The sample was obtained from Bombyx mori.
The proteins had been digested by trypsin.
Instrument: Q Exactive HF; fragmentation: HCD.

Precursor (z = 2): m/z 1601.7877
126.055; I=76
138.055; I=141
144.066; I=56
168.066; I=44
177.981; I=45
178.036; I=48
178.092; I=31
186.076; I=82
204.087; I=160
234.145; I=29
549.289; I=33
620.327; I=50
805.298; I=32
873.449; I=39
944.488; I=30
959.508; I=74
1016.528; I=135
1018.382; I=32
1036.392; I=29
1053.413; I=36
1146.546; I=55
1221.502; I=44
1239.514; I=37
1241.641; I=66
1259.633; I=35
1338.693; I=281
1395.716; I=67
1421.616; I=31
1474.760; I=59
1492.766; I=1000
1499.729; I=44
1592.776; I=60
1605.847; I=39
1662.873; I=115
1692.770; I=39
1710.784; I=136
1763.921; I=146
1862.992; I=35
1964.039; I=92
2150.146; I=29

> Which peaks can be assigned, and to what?
1492.766 (y15+), 1338.693 (y13+), 1763.921 (y18+), 1710.784 (b17+), 1016.528 (y10+), 1662.873 (y17+), 1964.039 (y20+), 959.508 (y9+), 1395.716 (y14+), 1241.641 (y12+), 1592.776 (parent-H2O++), 1474.760 (y15-H2O+), 620.327 (y6+), 1221.502 (b12-H2O+), 1692.770 (b17-H2O+), 1605.847 (y16+), 1239.514 (b12+), 1053.413 (b10+), 1862.992 (y19+), 549.289 (y5+), 805.298 (b8+), 1421.616 (b14-H2O+), 1036.392 (b10-NH3+), 234.145 (y2+), 2150.146 (y22+)

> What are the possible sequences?
* NNSGETSDTFSVTVTGLPGPPQGPLEASDISK: 0.99

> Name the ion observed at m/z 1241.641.
You are looking at y12+ at m/z 1241.641, which corresponds to the last 12 residues (PQGPLEASDISK), charge 1+.